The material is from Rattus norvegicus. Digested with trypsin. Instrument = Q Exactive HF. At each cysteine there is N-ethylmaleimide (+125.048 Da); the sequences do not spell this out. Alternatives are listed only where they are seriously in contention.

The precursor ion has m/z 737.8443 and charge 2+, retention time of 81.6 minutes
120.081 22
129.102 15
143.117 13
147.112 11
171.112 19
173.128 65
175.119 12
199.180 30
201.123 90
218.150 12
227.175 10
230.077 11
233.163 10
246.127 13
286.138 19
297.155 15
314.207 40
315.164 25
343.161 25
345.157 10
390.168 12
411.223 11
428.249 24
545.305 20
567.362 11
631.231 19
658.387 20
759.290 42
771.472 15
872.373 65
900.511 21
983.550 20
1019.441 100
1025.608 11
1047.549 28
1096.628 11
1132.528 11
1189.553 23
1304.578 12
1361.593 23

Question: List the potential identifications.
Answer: LGDGLFLQCCR
Confidence: 99%

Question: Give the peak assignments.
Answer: 1019.441 -> y6+ | 872.373 -> y5+ | 759.290 -> y4+ | 343.161 -> b4+ | 315.164 -> a4+ | 1361.593 -> y10+ | 1189.553 -> y8+ | 120.081 -> imm F | 286.138 -> b3+ | 171.112 -> b2+ | 631.231 -> y3+ | 143.117 -> a2+ | 175.119 -> y1+ | 1304.578 -> y9+ | 230.077 -> GDG internal | 1132.528 -> y7+
Probably mixed in: TVLIM[Oxidation]ELINNVAK (2+, m/z 737.42): 147.112 -> y1+ | 201.123 -> b2+ | 218.150 -> y2+ | 314.207 -> b3+ | 545.305 -> y5+ | 658.387 -> y6+ | 771.472 -> y7+ | 900.511 -> y8+ | 1047.549 -> y9+